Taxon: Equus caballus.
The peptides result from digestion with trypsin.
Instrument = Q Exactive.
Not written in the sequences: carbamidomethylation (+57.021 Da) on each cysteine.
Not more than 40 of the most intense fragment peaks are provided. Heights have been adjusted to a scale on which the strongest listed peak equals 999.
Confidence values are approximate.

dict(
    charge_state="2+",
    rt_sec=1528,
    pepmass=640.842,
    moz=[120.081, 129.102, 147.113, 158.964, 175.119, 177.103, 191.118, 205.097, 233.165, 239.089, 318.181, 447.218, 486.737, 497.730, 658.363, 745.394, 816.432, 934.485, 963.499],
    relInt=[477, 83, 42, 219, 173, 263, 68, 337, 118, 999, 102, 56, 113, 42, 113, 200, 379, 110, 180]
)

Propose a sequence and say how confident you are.
- GFLFASGQNLAR: 99%

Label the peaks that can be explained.
y1 (175.119) | y6 (658.363) | y7 (745.394) | y8 (816.432) | y9 (963.499) | b2 (205.097) | b3 (318.181) | a2 (177.103) | imm. F (120.081)

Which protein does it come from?
Cytosol aminopeptidase (LAP3, A0A3Q2HRL1), residues 215 to 226; it is shared, with other genes numbering 1.

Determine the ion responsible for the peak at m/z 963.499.
m/z: 963.499 | Ion: y9 | Description: the last 9 residues (FASGQNLAR), charge 1+